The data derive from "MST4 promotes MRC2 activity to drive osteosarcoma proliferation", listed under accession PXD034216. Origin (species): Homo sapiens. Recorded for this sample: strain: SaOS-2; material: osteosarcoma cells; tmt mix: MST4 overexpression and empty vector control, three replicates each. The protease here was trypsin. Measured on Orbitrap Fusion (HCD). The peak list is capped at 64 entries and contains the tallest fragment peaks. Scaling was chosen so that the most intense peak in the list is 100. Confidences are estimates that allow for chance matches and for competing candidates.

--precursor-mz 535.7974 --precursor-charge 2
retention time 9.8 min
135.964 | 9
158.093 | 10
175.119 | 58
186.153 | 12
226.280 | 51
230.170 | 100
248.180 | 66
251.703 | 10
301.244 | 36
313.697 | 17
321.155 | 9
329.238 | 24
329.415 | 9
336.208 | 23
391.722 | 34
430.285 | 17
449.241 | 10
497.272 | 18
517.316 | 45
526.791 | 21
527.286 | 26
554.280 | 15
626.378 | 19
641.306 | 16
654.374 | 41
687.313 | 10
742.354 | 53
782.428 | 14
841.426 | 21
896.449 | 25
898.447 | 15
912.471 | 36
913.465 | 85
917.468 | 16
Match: (tmt)-VTSHQNR
Reliability: 99%
PTMs: a TMT 6/10/11-plex tag on the N-terminus
Molecular formula: C41[13C]4H76N15[15N]O14
Calculated mass: 1069.5831 Da
Matched intensity: 55%
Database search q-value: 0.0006
Order not shown by the fragments: none
Marked peaks:
  175.119 y1
  554.280 y4
  641.306 y5
  321.155 y5²⁺
  742.354 y6
  329.238 b1
  430.285 b2
  517.316 b3
  654.374 b4
  782.428 b5
  391.722 b5²⁺
  158.093 y1-NH3
  301.244 a1
  626.378 a4
  526.791 precursor-H2O²⁺
  527.286 precursor-NH3²⁺
  230.170 cleaved tag